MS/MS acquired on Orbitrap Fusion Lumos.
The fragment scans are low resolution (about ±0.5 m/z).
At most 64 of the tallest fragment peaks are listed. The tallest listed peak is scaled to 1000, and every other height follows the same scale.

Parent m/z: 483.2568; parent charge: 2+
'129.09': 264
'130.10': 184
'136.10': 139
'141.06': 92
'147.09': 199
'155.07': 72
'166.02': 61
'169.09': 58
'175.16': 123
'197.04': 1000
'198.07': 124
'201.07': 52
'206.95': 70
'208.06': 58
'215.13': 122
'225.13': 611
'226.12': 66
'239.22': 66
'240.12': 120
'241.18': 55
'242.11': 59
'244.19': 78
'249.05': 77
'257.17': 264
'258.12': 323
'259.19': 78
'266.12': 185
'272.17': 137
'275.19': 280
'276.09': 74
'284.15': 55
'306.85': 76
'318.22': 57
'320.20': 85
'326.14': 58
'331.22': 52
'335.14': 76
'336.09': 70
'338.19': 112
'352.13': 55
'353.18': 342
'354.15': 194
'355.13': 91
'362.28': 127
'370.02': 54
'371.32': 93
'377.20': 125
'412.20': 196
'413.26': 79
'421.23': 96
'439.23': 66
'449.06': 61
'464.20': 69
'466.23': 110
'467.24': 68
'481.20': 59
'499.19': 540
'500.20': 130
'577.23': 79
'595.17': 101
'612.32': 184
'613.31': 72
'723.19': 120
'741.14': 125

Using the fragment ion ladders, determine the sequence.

The precursor at m/z 483.2568, charge 2+, has a neutral mass of 964.499 Da.

Reading the y ions from the C-terminus, with water plus a proton (19.018) as the start:
y1 147.09: +128.07 = K/Q
y2 275.19: +128.10 = K/Q
y3 412.20: +137.01 = H
y4 499.19: +86.99 = S
y5 612.32: +113.13 = L/I
Subtract the last y ion from the whole peptide (MH+): 353.19 = residues not identified by this step

b series, read from the N-terminus, starting from a proton (1.007):
b2 225.13: +224.12 = possibly H + S (order not shown)
b3 354.15: +129.02 = E
b4 467.24: +113.09 = L/I

Partial sequence: [224.12]ELSH(K/Q)(K/Q). L is written for L/I.

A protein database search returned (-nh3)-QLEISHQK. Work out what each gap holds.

224.12 Da is (-nh3)-QL, whose residues add up to 224.116.
Peptide mass: 964.498 Da (calculated).

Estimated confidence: near certain, 99%
Assigned peaks:
a2	197.04
b2	225.13
y4	499.19
y2-NH3	258.12
y2	275.19
y2-H2O	257.17
y1-H2O	129.09
y1	147.09
y3	412.20
b3	354.15
y5	612.32
y4+i	500.20
y6²⁺	371.32
y5+i	613.31
b4	467.24
a4	439.23
y4-H2O	481.20
a3	326.14